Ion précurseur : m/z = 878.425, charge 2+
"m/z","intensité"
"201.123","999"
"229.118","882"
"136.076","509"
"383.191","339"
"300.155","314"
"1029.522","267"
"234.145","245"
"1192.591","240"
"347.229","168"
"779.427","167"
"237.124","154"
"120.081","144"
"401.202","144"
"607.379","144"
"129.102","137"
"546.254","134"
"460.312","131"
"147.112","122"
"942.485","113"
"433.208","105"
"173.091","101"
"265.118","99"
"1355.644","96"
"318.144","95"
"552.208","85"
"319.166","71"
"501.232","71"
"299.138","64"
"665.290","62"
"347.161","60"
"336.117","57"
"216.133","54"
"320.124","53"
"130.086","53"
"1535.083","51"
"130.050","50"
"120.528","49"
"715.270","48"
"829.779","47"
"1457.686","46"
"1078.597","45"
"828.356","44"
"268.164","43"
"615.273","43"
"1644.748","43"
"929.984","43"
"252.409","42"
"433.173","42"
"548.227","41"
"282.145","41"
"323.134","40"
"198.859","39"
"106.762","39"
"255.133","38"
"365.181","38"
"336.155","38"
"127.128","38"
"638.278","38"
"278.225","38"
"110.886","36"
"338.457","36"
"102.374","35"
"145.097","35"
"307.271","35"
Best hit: DLATYYSYGDFLLSK (very high)
Formula: C83H118N16O26
Monoisotopic mass: 1754.8403 Da
Backbone bonds with an ion: 12 of 14
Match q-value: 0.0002
Source protein: 28S rRNA (cytosine-C(5))-methyltransferase (Nop2, Q922K7)
Observed mass: 1754.835 Da
Order not shown by the fragments: D1-L2, G9-D10
Ions assigned:
147.11	y1+
234.15	y2+
347.23	y3+
460.31	y4+
607.38	y5+
779.43	y7+
942.49	y8+
1029.52	y9+
1192.59	y10+
1355.64	y11+
229.12	b2+
300.16	b3+
401.20	b4+
129.10	y1-H2O+
130.09	y1-NH3+
216.13	y2-H2O+
282.15	b3-H2O+
383.19	b4-H2O+
546.25	b5-H2O+
201.12	a2+
145.10	int(AT-CO)
173.09	int(AT)
237.12	int(TY-CO)
265.12	int(TY)
318.14	int(ATY-H2O)
320.12	int(GDF)
336.12	int(YGD)
336.16	int(ATY)
433.21	int(GDFL)
120.08	imm F
136.08	imm Y

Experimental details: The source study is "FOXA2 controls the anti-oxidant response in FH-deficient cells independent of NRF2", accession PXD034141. Sampled organism(s): Mus musculus. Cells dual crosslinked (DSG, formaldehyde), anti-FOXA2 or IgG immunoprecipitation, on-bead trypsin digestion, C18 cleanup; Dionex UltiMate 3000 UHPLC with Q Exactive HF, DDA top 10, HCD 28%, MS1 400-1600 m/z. The sample: strain: Fh1-/- clone 1 cell line; material: cells; genotype: Fh1 knockout; time: 48 hours culture; extract: RIME immunoprecipitation, on-bead tryptic digest. Digestion was done with trypsin. Fragment spectra were generated by HCD and measured on Q Exactive HF.